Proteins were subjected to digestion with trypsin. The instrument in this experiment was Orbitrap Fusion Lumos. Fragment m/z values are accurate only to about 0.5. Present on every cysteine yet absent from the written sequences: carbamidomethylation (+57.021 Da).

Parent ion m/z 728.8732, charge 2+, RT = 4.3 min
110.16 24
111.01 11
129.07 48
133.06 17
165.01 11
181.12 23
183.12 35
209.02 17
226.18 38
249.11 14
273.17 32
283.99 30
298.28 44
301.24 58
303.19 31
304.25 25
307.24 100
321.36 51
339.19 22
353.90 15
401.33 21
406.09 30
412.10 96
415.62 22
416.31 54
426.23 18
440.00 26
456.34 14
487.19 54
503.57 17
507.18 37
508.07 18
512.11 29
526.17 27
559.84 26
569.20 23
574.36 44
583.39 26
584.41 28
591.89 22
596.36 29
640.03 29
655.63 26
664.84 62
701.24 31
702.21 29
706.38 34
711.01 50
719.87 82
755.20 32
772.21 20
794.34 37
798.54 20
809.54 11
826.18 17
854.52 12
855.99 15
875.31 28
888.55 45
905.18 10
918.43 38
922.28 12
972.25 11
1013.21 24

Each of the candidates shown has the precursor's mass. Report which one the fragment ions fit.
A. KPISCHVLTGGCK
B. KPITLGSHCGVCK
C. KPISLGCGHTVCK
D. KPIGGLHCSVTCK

Candidate C.

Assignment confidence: 99%
Ions assigned:
- y2, 307.24
- y3, 406.09
- y4, 507.18
- y6, 701.24
- y8, 918.43
- y10^2, 559.84
- y12^2, 664.84
- b2, 226.18
- b3, 339.19
- b4, 426.23
- b6, 596.36
- y1-H2O, 129.07
- b2-NH3, 209.02
- precursor-H2O^2, 719.87
- Imm-H, 110.16